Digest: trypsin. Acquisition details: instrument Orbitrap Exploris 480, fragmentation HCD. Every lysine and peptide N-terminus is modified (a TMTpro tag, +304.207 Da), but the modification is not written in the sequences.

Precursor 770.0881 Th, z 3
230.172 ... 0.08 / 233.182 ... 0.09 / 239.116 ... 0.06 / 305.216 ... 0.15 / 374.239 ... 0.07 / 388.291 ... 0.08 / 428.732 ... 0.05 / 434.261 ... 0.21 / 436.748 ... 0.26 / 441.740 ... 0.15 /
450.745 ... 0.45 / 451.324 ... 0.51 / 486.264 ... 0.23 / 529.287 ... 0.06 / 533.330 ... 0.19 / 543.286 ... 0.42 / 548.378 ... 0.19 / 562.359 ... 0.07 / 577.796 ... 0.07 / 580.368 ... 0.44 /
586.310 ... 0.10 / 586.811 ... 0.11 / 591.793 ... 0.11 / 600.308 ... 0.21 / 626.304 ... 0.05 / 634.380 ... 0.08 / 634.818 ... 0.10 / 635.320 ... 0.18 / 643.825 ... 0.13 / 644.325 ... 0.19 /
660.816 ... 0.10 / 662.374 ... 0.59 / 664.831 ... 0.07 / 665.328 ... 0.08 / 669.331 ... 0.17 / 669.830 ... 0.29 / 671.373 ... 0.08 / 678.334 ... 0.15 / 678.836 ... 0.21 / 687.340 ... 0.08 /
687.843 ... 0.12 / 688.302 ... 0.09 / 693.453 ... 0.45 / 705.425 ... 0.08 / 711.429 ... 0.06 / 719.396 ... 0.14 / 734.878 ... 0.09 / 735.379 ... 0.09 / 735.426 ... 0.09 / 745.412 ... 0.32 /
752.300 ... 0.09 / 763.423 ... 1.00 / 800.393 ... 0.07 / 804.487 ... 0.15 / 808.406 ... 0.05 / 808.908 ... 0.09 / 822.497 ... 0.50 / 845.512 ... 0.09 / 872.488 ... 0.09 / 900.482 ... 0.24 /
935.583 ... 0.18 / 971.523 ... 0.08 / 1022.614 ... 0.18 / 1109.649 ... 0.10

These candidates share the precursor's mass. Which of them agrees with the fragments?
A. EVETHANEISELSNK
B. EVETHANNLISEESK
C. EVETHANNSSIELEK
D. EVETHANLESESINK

Candidate C. Matched b and y ions: 10 for A, 12 for B, 20 for C and 10 for D.

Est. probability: 0.99
Peak annotations: 239.116 is TH internal, 305.216 is whole tag, 434.261 is b1, 441.740 is b5-H2O++, 450.745 is b5++, 451.324 is y1, 486.264 is b6++, 533.330 is b2, 543.286 is b7++, 562.359 is y2-H2O, 580.368 is y2, 591.793 is b8-NH3++, 600.308 is b8++, 634.380 is a3, 634.818 is b9-H2O++, 643.825 is b9++, 644.325 is b9++ isotope, 662.374 is b3, 678.334 is b10-H2O++, 678.836 is b10-H2O++ isotope, 687.340 is b10++, 687.843 is b10++ isotope, 693.453 is y3, 734.878 is b11-H2O++, 735.379 is b11-H2O++ isotope, 735.426 is a4, 745.412 is b4-H2O, 763.423 is b4, 804.487 is y4-H2O, 808.406 is b12++, 808.908 is b12++ isotope, 822.497 is y4, 872.488 is a5, 900.482 is b5, 935.583 is y5, 971.523 is b6, 1022.614 is y6, 1109.649 is y7